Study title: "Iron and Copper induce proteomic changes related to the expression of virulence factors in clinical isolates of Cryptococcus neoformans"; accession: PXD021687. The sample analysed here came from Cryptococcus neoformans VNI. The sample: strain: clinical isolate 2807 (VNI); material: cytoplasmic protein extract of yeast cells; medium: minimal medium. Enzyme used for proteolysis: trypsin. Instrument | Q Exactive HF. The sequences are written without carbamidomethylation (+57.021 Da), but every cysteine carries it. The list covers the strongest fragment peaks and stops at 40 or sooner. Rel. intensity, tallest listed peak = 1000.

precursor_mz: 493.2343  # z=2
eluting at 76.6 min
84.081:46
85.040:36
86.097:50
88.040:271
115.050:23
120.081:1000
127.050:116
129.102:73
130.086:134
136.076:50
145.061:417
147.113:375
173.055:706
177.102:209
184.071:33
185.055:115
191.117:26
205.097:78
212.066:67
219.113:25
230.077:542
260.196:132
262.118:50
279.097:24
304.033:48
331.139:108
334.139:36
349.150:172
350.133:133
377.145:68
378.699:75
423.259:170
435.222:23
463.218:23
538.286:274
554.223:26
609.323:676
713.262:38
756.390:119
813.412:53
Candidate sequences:
1. DGGFADYIK, 99%
Molecular formula: C45H64N10O15; Theoretical neutral mass: 984.4553 Da; Intensity explained: 92%; Cleavages seen: 7 of 8; Protein match: Chlorophyll synthesis pathway protein BchC (CNAG_01558, J9VU15); Position in protein: 118-126; Species: Cryptococcus neoformans; Observed mass: 984.454 Da; Order not fixed by the main ion series: D1-G2
Fragment matches:
- y1, 147.113
- y2, 260.196
- y3, 423.259
- y4, 538.286
- y5, 609.323
- y6, 756.390
- y6++, 378.699
- y7, 813.412
- b2, 173.055
- b3, 230.077
- b4, 377.145
- y1-H2O, 129.102
- y1-NH3, 130.086
- b3-H2O, 212.066
- a1, 88.040
- a2, 145.061
- a4, 349.150
- int. GG, 115.050
- int. GF-CO, 177.102
- int. FA-CO, 191.117
- int. GF, 205.097
- int. FA, 219.113
- int. GGF, 262.118
- int. DY, 279.097
- int. FAD, 334.139
- int. ADY, 350.133
- int. ADYI, 463.218
- K-NH3 immonium, 84.081
- L/I immonium, 86.097
- F immonium, 120.081
- Y immonium, 136.076